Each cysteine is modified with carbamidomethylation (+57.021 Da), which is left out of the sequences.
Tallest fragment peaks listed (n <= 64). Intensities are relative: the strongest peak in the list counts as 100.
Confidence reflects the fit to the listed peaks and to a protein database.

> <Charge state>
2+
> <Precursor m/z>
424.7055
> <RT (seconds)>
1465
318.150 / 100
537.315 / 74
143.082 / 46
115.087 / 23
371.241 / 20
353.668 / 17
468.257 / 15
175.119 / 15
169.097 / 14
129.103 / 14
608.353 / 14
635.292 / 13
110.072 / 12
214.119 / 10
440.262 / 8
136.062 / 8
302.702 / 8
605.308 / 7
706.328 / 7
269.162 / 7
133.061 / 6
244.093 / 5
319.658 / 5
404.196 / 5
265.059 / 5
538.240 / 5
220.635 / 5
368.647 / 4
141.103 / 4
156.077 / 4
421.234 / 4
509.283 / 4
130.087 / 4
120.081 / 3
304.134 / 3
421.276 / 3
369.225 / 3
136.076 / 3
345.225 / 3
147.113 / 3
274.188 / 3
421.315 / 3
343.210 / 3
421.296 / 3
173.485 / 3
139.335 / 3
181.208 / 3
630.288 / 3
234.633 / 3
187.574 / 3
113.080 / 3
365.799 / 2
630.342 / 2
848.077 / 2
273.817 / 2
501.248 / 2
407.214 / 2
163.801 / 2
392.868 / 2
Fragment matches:
* 318.150 = y5++
* 537.315 = y5-H3PO4+
* 143.082 = b2+
* 115.087 = a2+
* 371.241 = y3+
* 353.668 = y6++
* 175.119 = y1+
* 169.097 = int AP
* 608.353 = y6-H3PO4+
* 635.292 = y5+
* 214.119 = b3+
* 440.262 = y4-H3PO4+
* 706.328 = y6+
* 269.162 = y5-H3PO4++
* 265.059 = int PS[Phospho]
* 538.240 = y4+
* 220.635 = y4-H3PO4++
* 141.103 = int AP-CO
* 274.188 = y2+
Assignment: AAAPS[Phospho]PVR (prob. 0.99)
Molecular formula: C33H58N11O13P
Calculated monoisotopic mass: 847.3953 Da
Precursor mass error: +1.3 ppm
Cleavages seen: 6 of 7
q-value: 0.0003
Taxon: Homo sapiens
Measured neutral mass: 847.396 Da
Specificity: one end was not made by the enzyme
Order not shown by the fragments: none

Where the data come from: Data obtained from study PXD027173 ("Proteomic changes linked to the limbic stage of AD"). The sample was taken from Homo sapiens. enzyme=trypsin. Spectra from Q Exactive HF, fragmentation method HCD.